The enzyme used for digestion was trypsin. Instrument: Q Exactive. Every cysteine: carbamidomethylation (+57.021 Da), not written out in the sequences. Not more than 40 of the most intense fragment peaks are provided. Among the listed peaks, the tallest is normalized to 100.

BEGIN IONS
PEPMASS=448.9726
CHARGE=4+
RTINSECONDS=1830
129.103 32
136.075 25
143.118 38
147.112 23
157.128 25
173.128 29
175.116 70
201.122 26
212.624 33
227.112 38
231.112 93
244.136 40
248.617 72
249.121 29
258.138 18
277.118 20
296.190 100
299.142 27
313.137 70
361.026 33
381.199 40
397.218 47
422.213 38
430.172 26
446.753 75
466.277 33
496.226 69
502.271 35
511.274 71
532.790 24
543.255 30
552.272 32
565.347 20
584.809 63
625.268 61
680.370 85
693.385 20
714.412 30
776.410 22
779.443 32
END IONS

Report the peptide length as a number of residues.
The peptide is 14 residues long.

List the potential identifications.
#1 SRHDEFEVSDFLRR	99%

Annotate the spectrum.
* 175.116 = y1
* 296.190 = y4^2+
* 397.218 = y6^2+
* 446.753 = y7^2+
* 511.274 = y8^2+
* 584.809 = y9^2+
* 381.199 = b3
* 496.226 = b4
* 248.617 = b4^2+
* 625.268 = b5
* 313.137 = b5^2+
* 776.410 = y6-NH3
* 502.271 = y8-H2O^2+
* 227.112 = b2-NH3
* 249.121 = internal-EF-CO
* 277.118 = internal-EF

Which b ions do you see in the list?
b3, b4 and b5.